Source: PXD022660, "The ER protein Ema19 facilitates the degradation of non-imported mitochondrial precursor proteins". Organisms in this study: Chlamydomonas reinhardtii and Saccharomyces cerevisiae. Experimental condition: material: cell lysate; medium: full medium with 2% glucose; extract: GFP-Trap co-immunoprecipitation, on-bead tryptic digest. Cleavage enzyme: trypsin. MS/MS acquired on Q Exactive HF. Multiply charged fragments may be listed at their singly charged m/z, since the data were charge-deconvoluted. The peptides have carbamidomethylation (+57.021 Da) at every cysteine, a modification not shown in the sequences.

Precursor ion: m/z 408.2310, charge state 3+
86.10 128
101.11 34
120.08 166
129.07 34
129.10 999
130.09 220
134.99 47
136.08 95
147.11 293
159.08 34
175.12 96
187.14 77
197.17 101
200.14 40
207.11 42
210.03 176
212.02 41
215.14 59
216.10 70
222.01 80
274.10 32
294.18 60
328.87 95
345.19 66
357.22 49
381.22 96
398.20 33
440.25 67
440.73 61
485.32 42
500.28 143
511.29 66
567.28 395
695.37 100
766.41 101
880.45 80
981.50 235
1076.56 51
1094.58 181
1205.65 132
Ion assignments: y1-H2O = 129.10 | y5 = 567.28 | y1 = 147.11 | y9 = 981.50 | y1-NH3 = 130.09 | y10 = 1094.58 | immonium F = 120.08 | immonium L/I = 86.10 | y7 = 766.41 | y6 = 695.37 | y3 = 381.22 | y8 = 880.45 | int(LT-CO) = 187.14 | int(TN) = 216.10 | b4-NH3 = 440.25 | b5-NH3 = 511.29 | y8^2 = 440.73 | y2 = 294.18 | int(LT) = 215.14 | b10 = 1076.56 | b7^2 = 357.22 | int(AK) = 200.14 | a1 = 101.11 | int(GES) = 274.10
Likeliest peptide: KLTNAKGESFK, probability 99%
Formula: C54H91N15O17
Theoretical neutral mass: 1221.6717 Da
Backbone bonds with an ion: 10 of 10
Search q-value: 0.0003
Protein: tRNA-aminoacylation cofactor ARC1 (ARC1, P46672)
Residues: 356-366
Precursor neutral mass: 1221.671 Da
Residues whose order the peaks leave open: none